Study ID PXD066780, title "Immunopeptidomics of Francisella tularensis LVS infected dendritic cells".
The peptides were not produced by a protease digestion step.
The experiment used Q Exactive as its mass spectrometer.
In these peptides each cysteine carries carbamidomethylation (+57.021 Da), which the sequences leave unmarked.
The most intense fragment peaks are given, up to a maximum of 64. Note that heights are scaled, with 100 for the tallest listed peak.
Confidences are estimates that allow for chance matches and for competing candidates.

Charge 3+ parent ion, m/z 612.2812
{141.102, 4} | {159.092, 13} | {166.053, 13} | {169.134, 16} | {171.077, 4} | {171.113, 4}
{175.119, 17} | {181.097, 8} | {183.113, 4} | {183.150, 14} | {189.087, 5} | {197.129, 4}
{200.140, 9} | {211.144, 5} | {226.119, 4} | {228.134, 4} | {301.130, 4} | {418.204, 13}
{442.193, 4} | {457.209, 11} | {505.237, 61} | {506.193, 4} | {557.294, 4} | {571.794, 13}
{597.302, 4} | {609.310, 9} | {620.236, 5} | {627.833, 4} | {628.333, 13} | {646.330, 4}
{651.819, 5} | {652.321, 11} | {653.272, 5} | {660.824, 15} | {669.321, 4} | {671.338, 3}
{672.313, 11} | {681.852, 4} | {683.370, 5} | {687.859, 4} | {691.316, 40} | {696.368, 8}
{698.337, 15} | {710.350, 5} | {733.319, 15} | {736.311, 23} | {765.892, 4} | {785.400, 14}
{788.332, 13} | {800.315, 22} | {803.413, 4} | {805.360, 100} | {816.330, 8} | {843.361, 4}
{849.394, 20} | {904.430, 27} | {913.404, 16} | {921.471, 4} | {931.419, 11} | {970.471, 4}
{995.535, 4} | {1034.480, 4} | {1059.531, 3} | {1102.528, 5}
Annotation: 805.360 y(6), 505.237 y(4), 691.316 y(5), 904.430 y(7), 175.119 y(1), 913.404 b(8)-H2O, 733.319 b(6), 418.204 y(3), 788.332 y(6)-NH3, 159.092 immonium W, 457.209 b(8)-H2O++, 931.419 b(8), 200.140 a(2), 1102.528 y(9), 301.130 int(NW), 506.193 int(KM(ox)DD), 669.321 b(6)-CH4SO, 228.134 b(2)
ID: INKM(ox)DDPTVNWSNER, 90%
Chemical formula: C76H119N23O28S | Theoretical neutral mass: 1833.8316 Da | Precursor error: -5.3 ppm | Explained intensity: 51% | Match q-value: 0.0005 | Protein: Eukaryotic peptide chain release factor GTP-binding subunit ERF3A (Gspt1, Q8R050) | Location: 356-370 | Protein's organism: Mus musculus | Precursor neutral mass: 1833.822 Da